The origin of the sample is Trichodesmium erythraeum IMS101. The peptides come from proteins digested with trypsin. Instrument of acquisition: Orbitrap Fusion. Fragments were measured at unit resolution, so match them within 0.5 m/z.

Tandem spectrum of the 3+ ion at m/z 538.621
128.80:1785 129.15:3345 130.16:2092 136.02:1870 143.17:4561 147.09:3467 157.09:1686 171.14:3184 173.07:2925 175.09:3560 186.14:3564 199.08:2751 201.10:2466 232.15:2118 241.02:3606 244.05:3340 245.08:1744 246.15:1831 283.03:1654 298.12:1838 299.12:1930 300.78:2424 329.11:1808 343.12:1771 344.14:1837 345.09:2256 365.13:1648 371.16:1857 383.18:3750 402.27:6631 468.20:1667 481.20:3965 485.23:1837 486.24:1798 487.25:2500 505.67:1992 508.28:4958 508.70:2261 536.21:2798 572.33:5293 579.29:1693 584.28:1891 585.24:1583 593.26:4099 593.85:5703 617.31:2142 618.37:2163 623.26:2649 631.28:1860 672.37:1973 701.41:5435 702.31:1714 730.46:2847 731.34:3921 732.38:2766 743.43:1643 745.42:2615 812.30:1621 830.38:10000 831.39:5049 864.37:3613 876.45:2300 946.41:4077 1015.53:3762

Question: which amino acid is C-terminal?
R (arginine).

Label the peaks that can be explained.
175.09	y1 +R
232.15	y2 +G
345.09	y3 +I
173.07	y3^2
402.27	y4 +G
572.33	y6 +GI
701.41	y7 +E
830.38	y8 +E
1015.53	y10 +GK
508.28	y10^2
593.26	y12^2 +GI
157.09	y1-H2O
241.02	b2-H2O
298.12	b3-H2O
468.20	b5-H2O
702.31	y7+i
831.39	y8+i

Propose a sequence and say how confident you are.
EEGIGIGKEEGIGIGR - near certain

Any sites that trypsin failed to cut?
The peptide has 1, after K8.

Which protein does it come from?
DUF4351 domain-containing protein (Tery_3231, Q10ZH6), residues 260 to 275.

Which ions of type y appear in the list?
y1, y2, y3, y4, y6, y7, y8, y10 and y12.

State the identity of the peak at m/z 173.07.
The peak at m/z 173.07 is y3^2: the last 3 residues (IGR), charge 2+.